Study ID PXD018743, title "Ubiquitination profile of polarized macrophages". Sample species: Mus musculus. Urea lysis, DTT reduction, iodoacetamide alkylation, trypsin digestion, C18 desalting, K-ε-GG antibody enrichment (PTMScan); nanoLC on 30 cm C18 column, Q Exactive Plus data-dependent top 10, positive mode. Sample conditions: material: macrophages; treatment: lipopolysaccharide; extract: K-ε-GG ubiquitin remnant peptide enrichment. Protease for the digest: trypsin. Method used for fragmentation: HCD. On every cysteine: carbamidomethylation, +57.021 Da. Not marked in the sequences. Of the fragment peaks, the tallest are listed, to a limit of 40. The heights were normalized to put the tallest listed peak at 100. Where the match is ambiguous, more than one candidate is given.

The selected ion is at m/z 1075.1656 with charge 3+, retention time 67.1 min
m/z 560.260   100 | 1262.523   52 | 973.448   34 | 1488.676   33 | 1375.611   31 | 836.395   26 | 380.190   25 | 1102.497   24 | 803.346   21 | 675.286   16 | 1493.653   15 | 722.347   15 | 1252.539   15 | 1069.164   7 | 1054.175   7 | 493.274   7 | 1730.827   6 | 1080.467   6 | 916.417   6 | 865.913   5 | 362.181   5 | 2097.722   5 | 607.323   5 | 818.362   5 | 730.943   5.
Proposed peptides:
  ELHLNDNPM[Oxidation]GDAGLK[GG]LLCEGLQDPQCR (prob. 0.99)
Chemical formula: C132H215N41O47S3 | Calculated mass: 3222.4856 Da | Error: -3.3 ppm | Matched intensity: 95% | Cleavages seen: 17 of 26 | Species: Mus musculus | Residues whose order the peaks leave open: E1-H3, P8-M9, G10-D11, A12-L14, P24-R27
Assigned peaks: b3-H2O (362.181); b3 (380.190); b4 (493.274); y4 (560.260); b5 (607.323); y5 (675.286); b6 (722.347); y6 (803.346); b7 (836.395); y13(2+) (865.913); y7 (916.417); y8 (973.448); p-H2O(3+) (1069.164); b9 (1080.467); y9 (1102.497); b11 (1252.539); y10 (1262.523); y11 (1375.611); y12 (1488.676); b14 (1493.653); y13 (1730.827)